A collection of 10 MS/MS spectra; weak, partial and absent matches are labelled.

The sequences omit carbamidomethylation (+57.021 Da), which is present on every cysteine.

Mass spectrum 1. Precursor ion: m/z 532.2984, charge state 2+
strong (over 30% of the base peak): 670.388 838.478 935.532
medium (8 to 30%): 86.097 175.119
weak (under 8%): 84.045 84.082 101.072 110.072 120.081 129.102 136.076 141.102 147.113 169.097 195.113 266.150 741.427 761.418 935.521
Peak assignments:
175.119	y(1) +R
670.388	y(6)
741.427	y(7) +A
838.478	y(8) +P
935.532	y(9) +P
101.072	a(2)
141.102	internal AP-CO
169.097	internal AP
195.113	internal PP
266.150	internal APP
86.097	immonium L/I
Proposed peptide: GAPPAPGLIDR, probability 99%

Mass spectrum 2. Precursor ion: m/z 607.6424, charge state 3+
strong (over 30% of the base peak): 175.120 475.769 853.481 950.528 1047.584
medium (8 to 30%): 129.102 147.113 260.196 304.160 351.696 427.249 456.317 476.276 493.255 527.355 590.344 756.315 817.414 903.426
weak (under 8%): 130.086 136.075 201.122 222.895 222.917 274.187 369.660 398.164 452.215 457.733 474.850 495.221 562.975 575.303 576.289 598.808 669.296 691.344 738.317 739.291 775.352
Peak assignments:
147.113	y(1) +K
260.196	y(2) +I
456.317	y(4) +PV
527.355	y(5) +A
853.481	y(8) +PND
950.528	y(9) +P
475.769	y(9)++
1047.584	y(10) +P
129.102	y(1)-H2O
130.086	y(1)-NH3
669.296	b(8)-H2O
398.164	internal PNDA
495.221	internal PPNDA
Proposed peptide: GGQGTQASSPPPNDAPVIK, probability 90%

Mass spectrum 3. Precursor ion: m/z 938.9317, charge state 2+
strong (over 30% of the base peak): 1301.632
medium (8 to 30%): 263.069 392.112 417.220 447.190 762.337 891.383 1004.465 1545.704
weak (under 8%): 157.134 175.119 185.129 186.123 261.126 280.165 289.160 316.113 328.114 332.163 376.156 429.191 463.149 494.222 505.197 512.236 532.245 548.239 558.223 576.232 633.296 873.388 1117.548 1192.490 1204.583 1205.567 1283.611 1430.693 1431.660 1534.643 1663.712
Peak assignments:
175.119	y(1) +R
289.160	y(2) +N
417.220	y(4) +GA
532.245	y(5) +D
633.296	y(6) +T
762.337	y(7) +E
891.383	y(8) +E
1004.465	y(9) +L
1117.548	y(10) +L
1204.583	y(11) +S
1301.632	y(12) +P
1545.704	y(14) +DE
185.129	b(2) +AL
332.163	b(3) +M(ox)
447.190	b(4) +D
576.232	b(5) +E
494.222	y(9)-NH3++
1283.611	y(12)-H2O
512.236	b(5)-CH4SO
558.223	b(5)-H2O
157.134	a(2)
548.239	a(5)
261.126	internal LM(ox)
263.069	internal M(ox)D
376.156	internal LM(ox)D
392.112	internal M(ox)DE
505.197	internal LM(ox)DE
Proposed peptide: ALM(ox)DEPSLLEETDGANR, probability 99%

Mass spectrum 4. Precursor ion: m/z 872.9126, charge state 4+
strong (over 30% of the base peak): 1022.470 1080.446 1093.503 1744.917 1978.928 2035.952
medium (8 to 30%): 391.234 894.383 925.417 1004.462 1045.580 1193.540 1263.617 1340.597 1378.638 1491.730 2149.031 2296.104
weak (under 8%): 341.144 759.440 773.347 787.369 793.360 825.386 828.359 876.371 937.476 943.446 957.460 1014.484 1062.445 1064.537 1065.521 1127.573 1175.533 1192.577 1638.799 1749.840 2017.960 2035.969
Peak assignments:
828.359	y(6)
925.417	y(7) +P
1022.470	y(8) +P
1093.503	y(9) +A
1192.577	y(10) +V
1263.617	y(11) +A
1378.638	y(12) +D
1491.730	y(13) +I
1638.799	y(14) +F
1978.928	y(17) +PDQ
2035.952	y(18) +G
2149.031	y(19) +L
2296.104	y(20) +F
894.383	b(8)
1080.446	b(10) +GE
1193.540	b(11) +L
1340.597	b(12) +F
1004.462	y(8)-H2O
1749.840	y(15)-NH3
2017.960	y(18)-H2O
876.371	b(8)-H2O
1062.445	b(10)-H2O
1175.533	b(11)-H2O
341.144	internal PDQ
Proposed peptide: YAVQDSETGELFLGPDQFIDAVAPPHEDYHK, probability 99%

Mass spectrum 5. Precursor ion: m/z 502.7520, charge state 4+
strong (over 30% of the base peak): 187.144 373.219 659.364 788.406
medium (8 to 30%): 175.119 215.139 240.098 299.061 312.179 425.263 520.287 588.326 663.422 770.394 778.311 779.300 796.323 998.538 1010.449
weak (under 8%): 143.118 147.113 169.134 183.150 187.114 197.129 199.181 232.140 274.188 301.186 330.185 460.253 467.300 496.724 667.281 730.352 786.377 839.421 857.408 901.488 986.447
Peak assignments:
175.119	y(1) +R
312.179	y(2) +H
425.263	y(3) +I
588.326	y(4) +Y
659.364	y(5) +A
330.185	y(5)++
788.406	y(6) +E
901.488	y(7) +L
998.538	y(8) +P
215.139	b(2) +TL
1010.449	b(9)
770.394	y(6)-H2O
197.129	b(2)-H2O
496.724	b(9)-H2O++
187.144	a(2)
Proposed peptide: TLEQEAHSNPLEAYIHR, probability 99%

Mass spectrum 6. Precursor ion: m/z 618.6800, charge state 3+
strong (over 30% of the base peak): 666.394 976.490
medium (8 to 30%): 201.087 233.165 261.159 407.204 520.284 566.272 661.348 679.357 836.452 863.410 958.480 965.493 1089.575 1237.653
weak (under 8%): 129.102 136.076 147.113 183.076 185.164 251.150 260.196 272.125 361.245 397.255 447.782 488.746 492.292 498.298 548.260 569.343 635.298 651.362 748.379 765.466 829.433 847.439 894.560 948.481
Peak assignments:
147.113	y(1) +K
260.196	y(2) +I
397.255	y(3) +H
498.298	y(4) +T
569.343	y(5) +A
666.394	y(6) +P
765.466	y(7) +V
566.272	b(4)
679.357	b(5) +L
847.439	b(7) +PA
976.490	b(8) +E
488.746	b(8)++
1089.575	b(9) +I
129.102	y(1)-H2O
548.260	b(4)-H2O
661.348	b(5)-H2O
829.433	b(7)-H2O
958.480	b(8)-H2O
651.362	a(5)
183.076	internal AE-H2O
201.087	internal AE
251.150	internal LH
407.204	internal PATH
Proposed peptide: EWLHLPAEIVPATHIK, probability 99%

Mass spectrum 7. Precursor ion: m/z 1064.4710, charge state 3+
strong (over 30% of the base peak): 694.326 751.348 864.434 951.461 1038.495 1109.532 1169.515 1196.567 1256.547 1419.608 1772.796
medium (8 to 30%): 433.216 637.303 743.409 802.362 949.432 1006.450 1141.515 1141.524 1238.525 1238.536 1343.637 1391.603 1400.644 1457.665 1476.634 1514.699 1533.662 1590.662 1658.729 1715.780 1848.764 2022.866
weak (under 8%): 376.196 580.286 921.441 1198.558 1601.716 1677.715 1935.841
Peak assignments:
1400.644	y(15)
1457.665	y(16) +G
1601.716	y(18) +GS
1658.729	y(19) +G
1715.780	y(20) +G
1476.634	b(13)
1533.662	b(14) +G
1590.662	b(15) +G
1935.841	b(20)
2022.866	b(21) +S
Proposed peptide: QDAQNNVHMAHMVGGGSGSGSSSSASTSRSGSR, probability 60%; none of these, probability 40%

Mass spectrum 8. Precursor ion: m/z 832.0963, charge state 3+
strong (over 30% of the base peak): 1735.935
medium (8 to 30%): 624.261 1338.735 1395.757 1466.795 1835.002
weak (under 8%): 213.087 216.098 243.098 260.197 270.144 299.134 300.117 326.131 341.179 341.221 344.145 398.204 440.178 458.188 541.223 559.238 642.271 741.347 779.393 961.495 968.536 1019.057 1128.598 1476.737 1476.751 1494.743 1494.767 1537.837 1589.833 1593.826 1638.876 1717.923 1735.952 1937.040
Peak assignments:
260.197	y(2) +LK
1128.598	y(10)
1338.735	y(12) +PI
1395.757	y(13) +G
1466.795	y(14) +A
1537.837	y(15) +A
1638.876	y(16) +T
1735.935	y(17) +P
1835.002	y(18) +V
968.536	y(19)++ +T
1019.057	y(20)++ +T
243.098	b(2) +(ac)-AE
344.145	b(3) +T
458.188	b(4) +N
559.238	b(5) +T
1717.923	y(17)-H2O
326.131	b(3)-H2O
440.178	b(4)-H2O
541.223	b(5)-H2O
642.271	b(6)-H2O
741.347	b(7)-H2O
216.098	internal TN
270.144	internal PTA
398.204	internal PTAAG
Proposed peptide: (ac)-AETNTTVPTAAGPIGEVRPSQDLK, probability 99%

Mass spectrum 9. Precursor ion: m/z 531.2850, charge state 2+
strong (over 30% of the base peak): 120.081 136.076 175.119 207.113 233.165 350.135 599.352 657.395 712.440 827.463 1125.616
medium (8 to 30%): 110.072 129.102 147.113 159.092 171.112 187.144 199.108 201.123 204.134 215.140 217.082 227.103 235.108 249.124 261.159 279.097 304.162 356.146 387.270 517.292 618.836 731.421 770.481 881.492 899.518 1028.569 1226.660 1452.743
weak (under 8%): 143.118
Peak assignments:
175.119	y(1) +R
387.270	y(3) +LV
599.352	y(5) +PD
712.440	y(6) +L
827.463	y(7) +D
235.108	b(2) +AY
350.135	b(3) +D
207.113	a(2)
279.097	internal YD
136.076	immonium Y
Proposed peptide: AYDLPDLVR, probability 99%

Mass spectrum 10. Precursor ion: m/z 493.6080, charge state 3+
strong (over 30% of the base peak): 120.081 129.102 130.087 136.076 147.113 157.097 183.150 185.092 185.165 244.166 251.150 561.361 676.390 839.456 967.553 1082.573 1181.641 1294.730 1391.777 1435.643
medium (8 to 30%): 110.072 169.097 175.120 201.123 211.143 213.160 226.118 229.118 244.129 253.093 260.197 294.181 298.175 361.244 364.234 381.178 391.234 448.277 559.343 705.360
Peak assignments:
147.113	y(1) +K
260.197	y(2) +L
361.244	y(3) +T
448.277	y(4) +S
561.361	y(5) +L
676.390	y(6) +D
839.456	y(7) +Y
967.553	y(8) +K
1082.573	y(9) +D
1181.641	y(10) +V
1294.730	y(11) +L
1391.777	y(12) +P
185.092	b(2) +SP
298.175	b(3) +L
129.102	y(1)-H2O
130.087	y(1)-NH3
157.097	a(2)
183.150	internal PL-CO
185.165	internal LV-CO
201.123	internal LS
211.143	internal PL
213.160	internal LV
229.118	internal DL
244.129	internal DK
136.076	immonium Y
Proposed peptide: SPLVDKYDLSTLK, probability 99%

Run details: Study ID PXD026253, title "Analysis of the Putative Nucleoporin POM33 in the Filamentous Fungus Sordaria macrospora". The biological material was derived from Sordaria macrospora. Protein cleavage by trypsin. Analysis was carried out on Q Exactive HF. The software merged each recognised isotope cluster into one peak at charge 1.